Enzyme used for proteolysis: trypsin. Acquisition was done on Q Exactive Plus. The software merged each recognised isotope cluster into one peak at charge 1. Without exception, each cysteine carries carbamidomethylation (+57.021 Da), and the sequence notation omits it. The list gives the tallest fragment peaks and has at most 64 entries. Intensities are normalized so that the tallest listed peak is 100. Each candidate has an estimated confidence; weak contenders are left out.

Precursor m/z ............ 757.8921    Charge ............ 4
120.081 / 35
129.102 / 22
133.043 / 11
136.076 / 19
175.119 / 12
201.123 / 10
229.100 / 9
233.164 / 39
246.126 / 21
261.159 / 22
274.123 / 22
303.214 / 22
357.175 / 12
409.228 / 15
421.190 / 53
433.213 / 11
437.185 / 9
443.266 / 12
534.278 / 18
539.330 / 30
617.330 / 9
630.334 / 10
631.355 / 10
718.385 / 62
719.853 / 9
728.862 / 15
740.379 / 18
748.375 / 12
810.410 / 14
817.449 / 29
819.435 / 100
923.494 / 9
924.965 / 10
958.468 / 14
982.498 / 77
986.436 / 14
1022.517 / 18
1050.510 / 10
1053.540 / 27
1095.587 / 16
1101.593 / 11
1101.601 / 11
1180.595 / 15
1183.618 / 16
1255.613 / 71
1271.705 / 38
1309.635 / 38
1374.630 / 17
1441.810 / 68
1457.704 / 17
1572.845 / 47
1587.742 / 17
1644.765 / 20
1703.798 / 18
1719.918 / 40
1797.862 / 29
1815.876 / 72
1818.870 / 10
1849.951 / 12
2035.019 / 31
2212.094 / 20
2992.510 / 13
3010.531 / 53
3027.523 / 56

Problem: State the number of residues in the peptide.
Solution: It contains 30 residues.

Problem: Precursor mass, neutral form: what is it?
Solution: 3027.539 Da; that is (m/z − 1.00728) times 4.

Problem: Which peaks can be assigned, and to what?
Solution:
- 175.119: y_1 +R
- 303.214: y_2 +K
- 631.355: y_6
- 718.385: y_7 +S
- 817.449: y_8 +V
- 409.228: y_8++
- 1101.601: y_11 +GNL
- 1271.705: y_13 +GL
- 1441.810: y_15 +GL
- 1572.845: y_16 +M
- 1719.918: y_17 +F
- 2035.019: y_20 +GEE
- 1053.540: y_21++ +A
- 810.410: b_8
- 923.494: b_9 +L
- 1180.595: b_12 +AGE
- 1309.635: b_13 +E
- 728.862: b_14++ +F
- 1587.742: b_15 +M
- 1644.765: b_16 +G
- 2212.094: b_22
- 719.853: b_14-H2O++
- 201.123: SL internal
- 120.081: F immonium

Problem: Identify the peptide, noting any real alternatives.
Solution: EGSLKGHTLAGEEFMGLGLGNLVSGGVDKR (high)